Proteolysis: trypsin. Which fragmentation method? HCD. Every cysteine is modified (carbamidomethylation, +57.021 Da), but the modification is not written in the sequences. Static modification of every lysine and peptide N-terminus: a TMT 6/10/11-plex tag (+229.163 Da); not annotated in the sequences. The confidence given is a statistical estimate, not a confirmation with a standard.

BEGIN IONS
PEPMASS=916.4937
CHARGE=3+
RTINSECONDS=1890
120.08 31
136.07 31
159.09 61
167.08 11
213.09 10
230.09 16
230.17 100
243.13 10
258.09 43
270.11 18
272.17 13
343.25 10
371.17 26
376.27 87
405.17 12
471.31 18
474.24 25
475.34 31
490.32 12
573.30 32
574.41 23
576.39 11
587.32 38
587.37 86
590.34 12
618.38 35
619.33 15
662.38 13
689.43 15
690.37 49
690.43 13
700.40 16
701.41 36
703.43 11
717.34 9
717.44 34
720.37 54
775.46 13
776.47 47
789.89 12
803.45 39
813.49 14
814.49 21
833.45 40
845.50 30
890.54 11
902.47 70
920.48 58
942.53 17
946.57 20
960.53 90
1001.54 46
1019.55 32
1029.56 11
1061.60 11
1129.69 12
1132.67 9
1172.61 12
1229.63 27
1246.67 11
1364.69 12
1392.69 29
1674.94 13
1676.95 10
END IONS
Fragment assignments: 120.08 imm. F, 136.07 imm. Y, 159.09 imm. W, 230.17 tag ion, 270.11 internal PDG, 376.27 y1, 471.31 b3, 490.32 y2, 587.37 y3, 618.38 b4, 701.41 y4, 717.44 b5, 814.49 y5, 845.50 b6, 960.53 b7, 1172.61 b9, 1229.63 b10, 1364.69 a11, 1392.69 b11
Best match: GLAFVQDPDGYWIEILNPNK, probability 0.99
Formula: C123[13C]8H197N27[15N]2O35
Calculated mass: 2746.4736 Da
Error: -5.2 ppm
Explained intensity: 43%
Bonds covered: 13 of 19
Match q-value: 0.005
Residues the ladder does not order: G1-A3, P8-D9, W12-I15